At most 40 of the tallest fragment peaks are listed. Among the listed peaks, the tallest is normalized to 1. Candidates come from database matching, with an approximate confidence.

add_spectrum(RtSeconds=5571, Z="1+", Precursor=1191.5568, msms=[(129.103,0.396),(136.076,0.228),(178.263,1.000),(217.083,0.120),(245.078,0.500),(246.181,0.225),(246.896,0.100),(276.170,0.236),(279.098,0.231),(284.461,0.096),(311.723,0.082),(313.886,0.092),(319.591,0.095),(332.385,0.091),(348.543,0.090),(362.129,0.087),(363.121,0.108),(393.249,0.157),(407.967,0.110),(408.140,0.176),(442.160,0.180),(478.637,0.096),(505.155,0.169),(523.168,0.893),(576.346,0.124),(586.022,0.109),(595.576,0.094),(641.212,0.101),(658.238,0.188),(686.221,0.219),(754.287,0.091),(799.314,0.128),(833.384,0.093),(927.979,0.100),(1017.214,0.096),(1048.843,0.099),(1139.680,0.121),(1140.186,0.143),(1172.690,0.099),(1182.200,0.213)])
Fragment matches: 246.181 (y2), 393.249 (y3), 245.078 (b2), 408.140 (b3), 523.168 (b4), 799.314 (b6), 505.155 (b4-H2O), 217.083 (a2), 442.160 (int. YDY), 136.076 (imm. Y)
Plausible peptides: {"DEYDYLFKV": 0.99}
Modifications: none | Formula: C57H78N10O18 | Calculated mass: 1190.5496 Da | Mass error: -0.0 ppm | Matched intensity: 37% | Precursor neutral mass: 1190.550 Da | Residues whose order the peaks leave open: D1-E2, Y5-L6, K8-V9

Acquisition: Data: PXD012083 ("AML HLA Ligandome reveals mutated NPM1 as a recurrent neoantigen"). The sample was prepared from Homo sapiens. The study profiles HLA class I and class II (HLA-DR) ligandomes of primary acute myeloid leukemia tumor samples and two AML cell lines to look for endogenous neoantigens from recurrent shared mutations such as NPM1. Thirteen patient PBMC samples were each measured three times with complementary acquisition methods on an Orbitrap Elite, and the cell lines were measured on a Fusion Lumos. Sample details: clinical group: acute myeloid leukemia; extract: HLA-bound peptides (immunoprecipitation). Peptides analyzed as is, no protease digest. Fragment ions were generated by HCD.